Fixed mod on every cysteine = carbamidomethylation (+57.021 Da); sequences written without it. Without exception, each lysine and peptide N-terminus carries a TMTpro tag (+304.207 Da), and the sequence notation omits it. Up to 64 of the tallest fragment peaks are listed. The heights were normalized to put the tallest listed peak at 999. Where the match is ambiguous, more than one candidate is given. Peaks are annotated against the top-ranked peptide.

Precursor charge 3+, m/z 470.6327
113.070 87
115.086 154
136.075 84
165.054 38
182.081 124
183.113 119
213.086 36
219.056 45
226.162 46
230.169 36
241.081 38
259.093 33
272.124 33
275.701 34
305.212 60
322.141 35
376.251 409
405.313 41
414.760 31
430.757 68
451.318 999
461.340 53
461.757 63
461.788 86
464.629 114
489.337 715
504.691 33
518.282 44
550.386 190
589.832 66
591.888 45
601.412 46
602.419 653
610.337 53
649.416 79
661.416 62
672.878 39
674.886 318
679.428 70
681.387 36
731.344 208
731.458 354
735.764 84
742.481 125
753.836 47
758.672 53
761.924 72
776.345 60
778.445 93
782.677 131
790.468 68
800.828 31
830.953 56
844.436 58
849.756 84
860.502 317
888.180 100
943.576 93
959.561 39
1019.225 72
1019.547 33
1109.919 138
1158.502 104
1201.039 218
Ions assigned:
  226.162 y1++
  241.081 internal EE-H2O
  259.093 internal EE
  275.701 y2++
  305.212 tag ion
  376.251 b1
  451.318 y1
  461.340 a2
  464.629 p-H2O+++
  489.337 b2
  550.386 y2
  602.419 b3
  661.416 y3-H2O
  679.428 y3
  731.458 b4
  790.468 y4-H2O
  860.502 b5
  959.561 b6
Hits:
#1 ALLEEVK (fairly high)
Theoretical neutral mass: 1408.8787 Da
Error: -1.7 ppm
Matched intensity: 53%
Protein: KIF-binding protein (KIFBP, Q96EK5)
Organism: Homo sapiens
Order taken from the database: none

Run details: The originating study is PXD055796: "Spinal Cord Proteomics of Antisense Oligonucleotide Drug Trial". Sample source (organism): Homo sapiens. The sample: run type: fraction series; material: spinal cord tissue; extract: high-pH reversed-phase peptide fraction; fraction: 86. The protein sample was treated with trypsin for digestion. Instrument: Orbitrap Astral (fragmentation by HCD).